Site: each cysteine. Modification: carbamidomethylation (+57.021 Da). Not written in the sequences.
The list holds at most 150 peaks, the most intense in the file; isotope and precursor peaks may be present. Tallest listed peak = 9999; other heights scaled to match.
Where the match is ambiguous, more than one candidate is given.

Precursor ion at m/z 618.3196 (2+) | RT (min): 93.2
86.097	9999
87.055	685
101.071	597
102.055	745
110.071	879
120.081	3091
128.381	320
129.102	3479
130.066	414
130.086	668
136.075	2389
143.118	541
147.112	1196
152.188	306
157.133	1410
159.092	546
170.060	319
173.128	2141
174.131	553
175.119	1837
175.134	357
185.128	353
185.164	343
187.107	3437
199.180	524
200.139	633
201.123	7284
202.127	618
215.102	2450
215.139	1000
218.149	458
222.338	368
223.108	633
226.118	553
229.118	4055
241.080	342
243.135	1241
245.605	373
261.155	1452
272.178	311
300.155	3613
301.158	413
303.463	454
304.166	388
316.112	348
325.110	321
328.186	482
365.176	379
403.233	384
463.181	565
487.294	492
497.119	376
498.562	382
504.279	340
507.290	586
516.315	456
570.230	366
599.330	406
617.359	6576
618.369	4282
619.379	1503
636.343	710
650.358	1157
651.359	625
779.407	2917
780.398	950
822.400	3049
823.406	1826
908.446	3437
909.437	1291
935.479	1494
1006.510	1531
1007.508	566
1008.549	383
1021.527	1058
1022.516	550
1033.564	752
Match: DVIEEYVNVR
P(correct): 99%
Modified residues: none; Theoretical neutral mass: 1234.6194 Da; Precursor mass error: +4.3 ppm; Share of listed intensity explained: 30%; Bonds covered: 6 of 9; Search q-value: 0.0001; Protein's organism: Bacillus atrophaeus; Observed mass: 1234.625 Da; Residues whose order the peaks leave open: D1-V2, V7-V9
Peak assignments: 86.097 = imm(L/I) | 87.055 = imm(N) | 102.055 = imm(E) | 136.075 = imm(Y) | 175.119 = y1 | 187.107 = a2 | 215.102 = b2 | 328.186 = b3 | 487.294 = y4 | 650.358 = y5 | 651.359 = y5 M+1 | 779.407 = y6 | 908.446 = y7 | 1021.527 = y8

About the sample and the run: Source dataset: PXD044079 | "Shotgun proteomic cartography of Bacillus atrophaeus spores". Species sampled: Bacillus atrophaeus ATCC 9372. Sample conditions: strain: ATCC 9372; material: spores; extract: SDS-PAGE single band, trypsin digest. enzyme=trypsin. Instrument used: Q Exactive HF.